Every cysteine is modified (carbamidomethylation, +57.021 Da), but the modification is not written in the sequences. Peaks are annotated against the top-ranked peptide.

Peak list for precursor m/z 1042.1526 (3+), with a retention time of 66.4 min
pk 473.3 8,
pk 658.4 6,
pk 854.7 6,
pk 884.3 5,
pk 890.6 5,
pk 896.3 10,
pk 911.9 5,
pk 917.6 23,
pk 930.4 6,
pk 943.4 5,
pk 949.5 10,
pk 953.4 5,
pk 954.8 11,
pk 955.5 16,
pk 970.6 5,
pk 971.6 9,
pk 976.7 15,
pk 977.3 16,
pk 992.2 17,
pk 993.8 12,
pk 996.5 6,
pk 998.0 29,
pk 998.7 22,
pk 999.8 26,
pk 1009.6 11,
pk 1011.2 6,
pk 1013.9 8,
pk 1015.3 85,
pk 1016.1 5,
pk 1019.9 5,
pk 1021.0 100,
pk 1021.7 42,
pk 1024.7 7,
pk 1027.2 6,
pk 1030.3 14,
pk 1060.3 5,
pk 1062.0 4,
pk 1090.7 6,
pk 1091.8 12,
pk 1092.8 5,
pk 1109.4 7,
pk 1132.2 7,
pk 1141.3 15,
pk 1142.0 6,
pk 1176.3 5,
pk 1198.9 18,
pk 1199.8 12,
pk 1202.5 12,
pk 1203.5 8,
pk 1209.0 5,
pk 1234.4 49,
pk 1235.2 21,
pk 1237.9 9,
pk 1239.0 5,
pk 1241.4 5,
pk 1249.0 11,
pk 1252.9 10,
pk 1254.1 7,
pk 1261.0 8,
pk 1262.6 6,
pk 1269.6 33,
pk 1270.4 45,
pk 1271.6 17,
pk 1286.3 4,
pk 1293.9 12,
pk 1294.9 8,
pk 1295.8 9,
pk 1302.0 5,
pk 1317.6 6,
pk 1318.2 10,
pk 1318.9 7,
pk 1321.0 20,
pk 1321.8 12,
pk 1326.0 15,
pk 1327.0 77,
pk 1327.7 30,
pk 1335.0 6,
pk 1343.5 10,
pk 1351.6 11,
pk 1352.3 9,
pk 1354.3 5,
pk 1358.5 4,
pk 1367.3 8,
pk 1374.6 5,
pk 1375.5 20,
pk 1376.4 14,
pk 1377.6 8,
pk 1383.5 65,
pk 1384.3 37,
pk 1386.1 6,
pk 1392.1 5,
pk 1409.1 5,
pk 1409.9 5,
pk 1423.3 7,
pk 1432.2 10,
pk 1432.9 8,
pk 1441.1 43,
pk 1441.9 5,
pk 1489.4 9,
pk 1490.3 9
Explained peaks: b4 at 473.3, b6 at 658.4, y16++ at 890.6, b9 at 943.4, b28+++ at 998.0, y19++ at 1027.2, y10 at 1090.7, y20++ at 1091.8, y21++ at 1141.3, y22++ at 1198.9, y23++ at 1234.4, y24++ at 1269.6, b25++ at 1326.0, y25++ at 1327.0, b26++ at 1375.5, y26++ at 1383.5, y27++ at 1441.1, y28++ at 1489.4
Proposed sequence: M[Oxidation]PDLNAADVEAAMRM[Oxidation]VEGTARSMGIVIED - moderate, 75%; or M[Oxidation]PDLNAADVEAAM[Oxidation]RMVEGTARSMGIVIED - very low, 20%
Protein match: Large ribosomal subunit protein uL11 (rplK, Q06796); Observed mass: 3123.436 Da

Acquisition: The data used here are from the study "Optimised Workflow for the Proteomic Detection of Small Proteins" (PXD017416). The sample was prepared from Bacillus subtilis subsp. subtilis str. 168. Sample conditions: strain: 168 trp+; material: cells (intracellular proteins); extract: Lys-C digest; method: LTQ Orbitrap Elite, CID. Note that fragmentation was by CID. The fragment scans are low resolution (about ±0.5 m/z).